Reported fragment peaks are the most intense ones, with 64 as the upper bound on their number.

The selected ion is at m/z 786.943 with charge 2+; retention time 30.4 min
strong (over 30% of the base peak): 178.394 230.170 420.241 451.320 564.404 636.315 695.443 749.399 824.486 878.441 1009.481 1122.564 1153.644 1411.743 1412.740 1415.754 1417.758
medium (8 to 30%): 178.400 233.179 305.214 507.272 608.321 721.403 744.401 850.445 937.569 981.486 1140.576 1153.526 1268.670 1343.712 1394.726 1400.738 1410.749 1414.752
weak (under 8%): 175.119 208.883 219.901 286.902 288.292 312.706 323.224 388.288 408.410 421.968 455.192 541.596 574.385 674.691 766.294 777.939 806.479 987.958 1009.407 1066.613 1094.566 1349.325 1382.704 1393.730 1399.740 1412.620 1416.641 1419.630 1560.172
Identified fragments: 451.320 is y1 | 564.404 is y2 | 695.443 is y3 | 824.486 is y4 | 937.569 is y5 | 1066.613 is y6 | 1153.644 is y7 | 420.241 is b1 | 507.272 is b2 | 636.315 is b3 | 749.399 is b4 | 878.441 is b5 | 1009.481 is b6 | 1122.564 is b7 | 806.479 is y4-H2O | 608.321 is a3 | 721.403 is a4 | 850.445 is a5 | 981.486 is a6 | 1094.566 is a7 | 777.939 is precursor-H2O++ | 305.214 is cleaved tag
Potential peptides:
#1 (+304.21)-DSEIEMLK(+304.21) 99%
Mods: a TMTpro tag on the N-terminus and a TMTpro tag on K8 | Calculated mass: 1571.8726 Da | Intensity explained: 53% | Species: Saccharomyces cerevisiae | Measured neutral mass: 1571.871 Da

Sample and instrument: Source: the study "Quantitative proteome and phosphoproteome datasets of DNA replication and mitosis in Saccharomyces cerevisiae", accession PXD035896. The sample is from Saccharomyces cerevisiae. Experimental condition: strain: W303; material: cells; genotype: wild type; medium: YEPD (yeast extract, peptone, glucose); method: TMT isobaric labelling. Protease: trypsin. Which fragmentation method? HCD.